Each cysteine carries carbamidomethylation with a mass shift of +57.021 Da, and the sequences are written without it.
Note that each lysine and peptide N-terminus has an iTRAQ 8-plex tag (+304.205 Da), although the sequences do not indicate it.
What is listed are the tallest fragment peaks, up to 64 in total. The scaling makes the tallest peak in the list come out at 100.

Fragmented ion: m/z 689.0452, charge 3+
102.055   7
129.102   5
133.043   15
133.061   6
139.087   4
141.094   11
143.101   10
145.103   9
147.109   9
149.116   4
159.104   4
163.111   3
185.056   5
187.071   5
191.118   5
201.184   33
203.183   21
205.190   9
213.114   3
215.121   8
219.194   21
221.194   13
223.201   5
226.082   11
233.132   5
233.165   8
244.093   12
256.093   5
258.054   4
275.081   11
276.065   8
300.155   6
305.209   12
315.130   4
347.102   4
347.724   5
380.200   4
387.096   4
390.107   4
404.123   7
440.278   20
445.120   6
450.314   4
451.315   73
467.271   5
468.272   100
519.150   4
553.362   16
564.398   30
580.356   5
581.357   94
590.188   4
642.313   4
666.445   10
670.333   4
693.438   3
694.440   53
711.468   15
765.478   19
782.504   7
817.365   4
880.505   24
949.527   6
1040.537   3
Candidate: YLLADCNEAFIK (confidence 99%)
Modifications: only the fixed ones | Monoisotopic mass: 2064.1175 Da | Precursor error: -1.8 ppm | Neutral mass: 2064.114 Da
Peak labels: {"451.315": "y1", "564.398": "y2", "711.468": "y3", "782.504": "y4", "468.272": "b1", "581.357": "b2", "694.440": "b3", "765.478": "b4", "880.505": "b5", "1040.537": "b6", "347.724": "y3-NH3^2+", "642.313": "y8-NH3^2+", "440.278": "a1", "553.362": "a2", "666.445": "a3", "187.071": "internal AD", "226.082": "internal NE-H2O", "244.093": "internal NE", "275.081": "internal CN", "276.065": "internal DC", "300.155": "internal LAD", "315.130": "internal NEA", "347.102": "internal ADC", "390.107": "internal DCN", "404.123": "internal CNE", "519.150": "internal DCNE", "102.055": "E immonium", "133.043": "C(cam) immonium", "305.209": "tag ion"}

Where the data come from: Source organism: Rattus rattus. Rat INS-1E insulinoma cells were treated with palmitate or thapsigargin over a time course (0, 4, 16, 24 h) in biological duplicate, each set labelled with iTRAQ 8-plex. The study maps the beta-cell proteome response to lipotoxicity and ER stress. The sample: material: INS-1E insulinoma cells; strain: INS-1E. The enzyme used for digestion was trypsin. The measurements used LTQ Orbitrap Velos as the mass spectrometer and HCD for fragmentation.